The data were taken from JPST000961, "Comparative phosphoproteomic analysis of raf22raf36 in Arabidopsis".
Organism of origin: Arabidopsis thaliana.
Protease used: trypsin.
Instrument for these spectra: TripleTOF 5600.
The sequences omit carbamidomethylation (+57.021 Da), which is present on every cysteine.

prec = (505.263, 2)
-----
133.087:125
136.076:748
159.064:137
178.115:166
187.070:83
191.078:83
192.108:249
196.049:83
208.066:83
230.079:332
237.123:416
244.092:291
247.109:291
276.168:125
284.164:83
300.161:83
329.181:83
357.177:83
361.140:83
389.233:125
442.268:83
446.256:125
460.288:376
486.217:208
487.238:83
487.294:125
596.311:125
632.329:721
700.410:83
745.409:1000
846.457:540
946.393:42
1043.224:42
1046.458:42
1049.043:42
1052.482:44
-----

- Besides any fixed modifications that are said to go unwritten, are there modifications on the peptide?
  Negative.

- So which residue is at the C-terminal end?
  K, lysine.

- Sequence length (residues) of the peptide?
  A total of 9 residues.

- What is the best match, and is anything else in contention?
  YTLGEGLEK, 99%

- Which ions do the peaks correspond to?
  y3: 389.233
y4: 446.256
y6: 632.329
y7: 745.409
y8: 846.457
b2-H2O: 247.109
a2: 237.123
internal-GE: 187.070
internal-GEG: 244.092
internal-LGEG: 357.177
immonium Y: 136.076